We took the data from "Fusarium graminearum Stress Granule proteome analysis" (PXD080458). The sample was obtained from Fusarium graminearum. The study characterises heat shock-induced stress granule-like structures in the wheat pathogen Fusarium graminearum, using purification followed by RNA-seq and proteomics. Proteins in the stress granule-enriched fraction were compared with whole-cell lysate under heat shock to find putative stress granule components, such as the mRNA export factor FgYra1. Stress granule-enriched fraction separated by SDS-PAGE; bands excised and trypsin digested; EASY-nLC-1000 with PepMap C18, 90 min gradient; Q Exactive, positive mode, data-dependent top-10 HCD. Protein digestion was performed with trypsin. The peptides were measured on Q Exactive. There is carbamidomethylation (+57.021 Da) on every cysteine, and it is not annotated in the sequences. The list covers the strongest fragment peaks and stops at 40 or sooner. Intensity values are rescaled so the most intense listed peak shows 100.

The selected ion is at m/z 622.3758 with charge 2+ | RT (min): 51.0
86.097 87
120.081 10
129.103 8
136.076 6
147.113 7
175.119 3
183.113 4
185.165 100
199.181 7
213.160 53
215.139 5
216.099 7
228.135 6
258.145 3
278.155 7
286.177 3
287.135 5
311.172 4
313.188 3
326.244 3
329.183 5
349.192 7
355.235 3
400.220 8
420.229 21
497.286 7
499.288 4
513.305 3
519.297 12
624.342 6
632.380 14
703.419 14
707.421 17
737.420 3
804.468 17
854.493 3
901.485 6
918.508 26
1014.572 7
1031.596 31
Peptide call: VILNTALVAAMK [0.99]
Mods: none | Elemental formula: C56H102N14O15S | Theoretical neutral mass: 1242.7370 Da | Error: +0.1 ppm | Cleavages seen: 10 of 11 | Protein's organism: Gibberella zeae
Labelled peaks:
- 185.165: a2
- 86.097: immonium L/I
- 213.160: b2
- 1031.596: y10
- 918.508: y9
- 420.229: y4
- 804.468: y8
- 703.419: y7
- 632.380: y6
- 519.297: y5
- 129.103: y1-H2O
- 400.220: LNTA internal
- 278.155: y2
- 349.192: y3
- 1014.572: y10-NH3
- 147.113: y1
- 216.099: NT internal
- 901.485: y9-NH3
- 228.135: LN internal
- 287.135: NTA internal
- 329.183: LNT internal
- 311.172: LNT-H2O internal
- 286.177: TAL internal
- 355.235: ALVA internal
- 326.244: b3